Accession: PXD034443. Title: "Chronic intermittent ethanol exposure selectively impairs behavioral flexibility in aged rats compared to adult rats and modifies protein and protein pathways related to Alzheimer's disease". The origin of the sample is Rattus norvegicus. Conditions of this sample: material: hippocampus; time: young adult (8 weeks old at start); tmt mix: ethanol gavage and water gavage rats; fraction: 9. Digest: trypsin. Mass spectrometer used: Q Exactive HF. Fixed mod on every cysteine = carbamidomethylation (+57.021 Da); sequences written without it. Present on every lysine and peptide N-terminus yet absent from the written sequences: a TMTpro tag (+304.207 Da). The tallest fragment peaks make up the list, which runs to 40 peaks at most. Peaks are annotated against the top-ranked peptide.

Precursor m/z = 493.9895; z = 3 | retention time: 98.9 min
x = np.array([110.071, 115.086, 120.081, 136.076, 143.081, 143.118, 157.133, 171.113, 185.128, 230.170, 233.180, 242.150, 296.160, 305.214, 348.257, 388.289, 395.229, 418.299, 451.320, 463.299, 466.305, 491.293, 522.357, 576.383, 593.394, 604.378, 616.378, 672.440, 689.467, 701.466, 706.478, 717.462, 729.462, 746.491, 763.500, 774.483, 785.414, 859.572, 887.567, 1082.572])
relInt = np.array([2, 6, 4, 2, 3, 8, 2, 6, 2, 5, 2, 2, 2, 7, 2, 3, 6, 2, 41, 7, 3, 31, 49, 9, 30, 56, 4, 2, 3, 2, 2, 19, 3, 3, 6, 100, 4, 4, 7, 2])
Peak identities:
mz,ion
774.483,b4
604.378,b2
522.357,y2
451.320,y1
491.293,b1
593.394,y3
717.462,b3
576.383,a2
143.118,internal-LG-CO
887.567,b5
305.214,tag ion
463.299,a1
763.500,y5
171.113,internal-LG
115.086,internal-AA-CO
859.572,a5
746.491,a4
689.467,a3
143.081,internal-AA
242.150,internal-GLA
157.133,internal-LA-CO
185.128,internal-LA
706.478,y4
Potential peptides:
#1 WLLGLAAK: very strong, 99%
Bond coverage: 7 of 7 | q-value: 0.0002 | Taxon: Rattus norvegicus | Neutral mass: 1478.947 Da | Order not shown by the fragments: none